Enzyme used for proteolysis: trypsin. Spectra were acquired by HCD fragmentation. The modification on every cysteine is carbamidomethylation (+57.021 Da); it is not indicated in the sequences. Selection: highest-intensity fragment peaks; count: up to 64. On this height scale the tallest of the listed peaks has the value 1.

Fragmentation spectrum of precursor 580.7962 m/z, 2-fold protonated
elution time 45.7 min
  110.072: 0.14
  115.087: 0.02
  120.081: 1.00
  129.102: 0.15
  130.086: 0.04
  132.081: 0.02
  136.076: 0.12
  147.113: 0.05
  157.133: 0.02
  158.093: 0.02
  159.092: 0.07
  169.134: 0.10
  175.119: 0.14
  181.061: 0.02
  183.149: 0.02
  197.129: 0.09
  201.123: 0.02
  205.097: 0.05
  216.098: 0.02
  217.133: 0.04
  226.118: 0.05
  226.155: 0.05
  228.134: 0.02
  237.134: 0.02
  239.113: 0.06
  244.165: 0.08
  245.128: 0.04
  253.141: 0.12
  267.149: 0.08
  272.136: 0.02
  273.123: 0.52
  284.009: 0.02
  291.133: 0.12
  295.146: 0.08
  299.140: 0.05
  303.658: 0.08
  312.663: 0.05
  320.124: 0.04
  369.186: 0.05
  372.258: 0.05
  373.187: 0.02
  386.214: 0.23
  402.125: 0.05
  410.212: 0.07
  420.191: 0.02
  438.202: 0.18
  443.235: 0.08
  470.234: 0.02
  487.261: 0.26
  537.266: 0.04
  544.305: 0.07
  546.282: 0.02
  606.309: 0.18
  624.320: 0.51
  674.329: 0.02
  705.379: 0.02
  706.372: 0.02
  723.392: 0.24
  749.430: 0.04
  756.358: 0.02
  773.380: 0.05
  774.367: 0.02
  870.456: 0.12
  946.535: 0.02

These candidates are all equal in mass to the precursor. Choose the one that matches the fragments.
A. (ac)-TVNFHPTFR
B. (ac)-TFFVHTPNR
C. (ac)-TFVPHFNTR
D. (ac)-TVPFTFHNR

(ac)-TFFVHTPNR, choice B.

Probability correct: 99%
Fragment ions:
- 175.119: y1
- 386.214: y3
- 487.261: y4
- 624.320: y5
- 312.663: y5^2+
- 723.392: y6
- 870.456: y7
- 291.133: b2
- 438.202: b3
- 537.266: b4
- 674.329: b5
- 158.093: y1-NH3
- 272.136: y2-NH3
- 369.186: y3-NH3
- 470.234: y4-NH3
- 606.309: y5-H2O
- 303.658: y5-H2O^2+
- 705.379: y6-H2O
- 273.123: b2-H2O
- 420.191: b3-H2O
- 410.212: a3
- 237.134: int. VH
- 239.113: int. HT
- 267.149: int. FF-CO
- 295.146: int. FF
- 110.072: Imm-H
- 120.081: Imm-F